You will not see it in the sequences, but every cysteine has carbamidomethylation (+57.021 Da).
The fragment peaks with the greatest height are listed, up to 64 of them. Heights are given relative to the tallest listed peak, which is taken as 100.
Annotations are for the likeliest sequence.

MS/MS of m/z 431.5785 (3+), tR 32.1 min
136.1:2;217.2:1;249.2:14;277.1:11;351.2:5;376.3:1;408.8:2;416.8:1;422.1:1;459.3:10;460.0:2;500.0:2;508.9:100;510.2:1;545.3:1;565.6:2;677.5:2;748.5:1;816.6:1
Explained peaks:
| m/z | ion |
|---|---|
| 351.2 | y6++ |
| 816.6 | y7+ +D |
| 508.9 | y9++ +VT |
| 565.6 | y10++ +I |
| 277.1 | b2+ +YI |
| 376.3 | b3+ +V |
| 500.0 | y9-H2O++ |
| 249.2 | a2+ |
| 677.5 | a6+ |
| 459.3 | y8++ or b4-H2O+ |
Best match: YIVTDLGEVKR 99%
Monoisotopic mass: 1291.7136 Da; Matched intensity: 92%; Cleavages seen: 5 of 10; Order taken from the database: L6-R11

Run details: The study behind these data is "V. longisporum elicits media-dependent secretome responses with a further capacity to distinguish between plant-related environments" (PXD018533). The sample was prepared from Verticillium longisporum. Sample conditions: strain: Vl43; material: culture supernatant (exoproteome); medium: simulated xylem medium; time: 4 days in test medium after 4 days pre-culture. The protease used was trypsin. Instrument: LTQ Orbitrap Velos, CID. Low-resolution MS/MS; allow 0.5 m/z on fragment masses.